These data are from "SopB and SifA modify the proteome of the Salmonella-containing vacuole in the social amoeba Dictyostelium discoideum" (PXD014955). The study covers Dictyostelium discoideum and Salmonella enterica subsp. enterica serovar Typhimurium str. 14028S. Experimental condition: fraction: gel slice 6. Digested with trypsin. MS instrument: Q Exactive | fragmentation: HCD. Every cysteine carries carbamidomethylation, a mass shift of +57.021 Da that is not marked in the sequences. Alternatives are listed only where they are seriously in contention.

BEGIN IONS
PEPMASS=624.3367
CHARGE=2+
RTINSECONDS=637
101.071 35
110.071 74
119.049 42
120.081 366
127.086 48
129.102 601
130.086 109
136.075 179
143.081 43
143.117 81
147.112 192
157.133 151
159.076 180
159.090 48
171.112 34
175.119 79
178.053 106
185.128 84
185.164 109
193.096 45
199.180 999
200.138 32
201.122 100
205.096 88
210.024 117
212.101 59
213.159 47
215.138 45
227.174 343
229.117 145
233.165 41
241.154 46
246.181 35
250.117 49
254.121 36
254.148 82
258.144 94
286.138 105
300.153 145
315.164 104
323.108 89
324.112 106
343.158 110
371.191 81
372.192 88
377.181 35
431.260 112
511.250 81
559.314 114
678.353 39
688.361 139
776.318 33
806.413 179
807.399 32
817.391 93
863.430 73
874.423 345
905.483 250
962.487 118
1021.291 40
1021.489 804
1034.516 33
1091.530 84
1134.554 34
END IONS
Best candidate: IIFGEEQGGAVK (0.99)
Theoretical neutral mass: 1246.6558 Da | Precursor mass error: +2.5 ppm | Bond coverage: 8 of 11 | Species: Dictyostelium discoideum | Termini: one end was not made by the enzyme | Residues whose order the peaks leave open: F3-G4, Q7-G8, G9-A10
Marked peaks:
  147.112 y1
  246.181 y2
  559.314 y6
  688.361 y7
  817.391 y8
  1021.489 y10
  511.250 y10++
  1134.554 y11
  227.174 b2
  431.260 b4
  874.423 b8
  129.102 y1-H2O
  130.086 y1-NH3
  199.180 a2
  143.117 internal AV-CO
  171.112 internal AV
  205.096 internal FG
  101.071 immonium Q
  120.081 immonium F